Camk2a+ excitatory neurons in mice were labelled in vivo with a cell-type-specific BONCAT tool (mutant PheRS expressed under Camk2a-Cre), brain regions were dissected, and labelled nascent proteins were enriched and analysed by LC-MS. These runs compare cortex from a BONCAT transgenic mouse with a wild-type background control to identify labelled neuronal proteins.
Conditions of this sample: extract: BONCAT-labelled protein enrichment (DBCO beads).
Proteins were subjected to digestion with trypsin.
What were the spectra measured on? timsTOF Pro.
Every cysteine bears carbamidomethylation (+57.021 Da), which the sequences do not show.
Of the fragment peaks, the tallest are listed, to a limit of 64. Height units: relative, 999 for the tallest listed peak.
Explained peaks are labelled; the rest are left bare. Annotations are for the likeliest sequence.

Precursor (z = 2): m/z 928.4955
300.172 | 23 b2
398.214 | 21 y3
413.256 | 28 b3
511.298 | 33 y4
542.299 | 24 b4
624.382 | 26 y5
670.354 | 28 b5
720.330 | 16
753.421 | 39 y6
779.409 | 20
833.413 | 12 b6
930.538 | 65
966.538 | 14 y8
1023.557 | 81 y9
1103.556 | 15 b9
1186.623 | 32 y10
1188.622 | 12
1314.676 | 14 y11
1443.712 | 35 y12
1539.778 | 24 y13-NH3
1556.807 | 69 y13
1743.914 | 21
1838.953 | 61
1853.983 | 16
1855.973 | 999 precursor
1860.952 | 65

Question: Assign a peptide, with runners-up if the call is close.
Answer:
1) LWIEQYGNVEIINHK (confident)

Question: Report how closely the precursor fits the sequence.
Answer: The calculated value is m/z 928.4887, and the resulting error is +7.3 ppm.